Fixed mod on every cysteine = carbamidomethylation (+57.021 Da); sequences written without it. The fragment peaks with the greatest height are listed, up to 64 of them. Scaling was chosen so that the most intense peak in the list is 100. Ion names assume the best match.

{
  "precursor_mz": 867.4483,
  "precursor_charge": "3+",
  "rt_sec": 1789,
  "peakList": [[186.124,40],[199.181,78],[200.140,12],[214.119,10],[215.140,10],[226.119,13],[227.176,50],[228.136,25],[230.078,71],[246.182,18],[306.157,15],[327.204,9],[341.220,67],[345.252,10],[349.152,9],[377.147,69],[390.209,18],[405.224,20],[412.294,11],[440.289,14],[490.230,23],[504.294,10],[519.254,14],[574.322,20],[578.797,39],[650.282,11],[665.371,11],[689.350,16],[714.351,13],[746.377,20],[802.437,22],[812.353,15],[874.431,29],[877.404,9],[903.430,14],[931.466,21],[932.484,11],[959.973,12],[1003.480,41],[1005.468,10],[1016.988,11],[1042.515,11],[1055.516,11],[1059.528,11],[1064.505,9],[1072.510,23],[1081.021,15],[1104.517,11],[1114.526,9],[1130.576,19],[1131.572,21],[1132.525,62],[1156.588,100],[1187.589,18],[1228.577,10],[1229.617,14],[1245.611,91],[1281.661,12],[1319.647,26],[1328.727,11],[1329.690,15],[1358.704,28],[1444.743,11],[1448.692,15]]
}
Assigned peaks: 246.182 y2 +VK, 345.252 y3 +V, 574.322 y5 +ND, 689.350 y6 +D, 802.437 y7 +L, 931.466 y8 +E, 1059.528 y9 +Q, 1156.588 y10 +P, 578.797 y10(2+), 1319.647 y11 +Y, 1448.692 y12 +E, 903.430 y15(2+) +NDK, 959.973 y16(2+) +I, 1016.988 y17(2+) +N, 1081.021 y18(2+) +Q, 1130.576 y19(2+) +V, 1187.589 y20(2+) +N, 227.176 b2 +LL, 341.220 b3 +N, 440.289 b4 +V, 1281.661 b11, 1444.743 b12 +Y, 1042.515 y9-17, 1072.510 y18-17(2+), 665.371 b6-17, 714.351 b12-17(2+), 199.181 a2, 412.294 a4, 186.124 internal NV-28, 200.140 internal LN-28, 214.119 internal NV, 226.119 internal PQ, 228.136 internal LN, 230.078 internal ND, 327.204 internal LNV
First choice: LLNVQNINDKEYPQELDNDVVK (0.99)
PTMs: none
Chemical formula: C113H182N30O40
Monoisotopic mass: 2599.3130 Da
Cleavages seen: 16 of 21
Observed mass: 2599.323 Da
Order not fixed by the main ion series: N8-K10, N18-D19, V21-K22

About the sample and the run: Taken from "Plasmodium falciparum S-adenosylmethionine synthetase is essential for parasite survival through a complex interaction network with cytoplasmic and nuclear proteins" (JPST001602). Sample details: organism: Plasmodium falciparum; strain: NF54; extract: streptavidin pull-down of biotinylated proteins; method: nanoLC-MS/MS Orbitrap Exploris 480 DDA positive mode. For digestion, trypsin was used. Fragmentation used: HCD.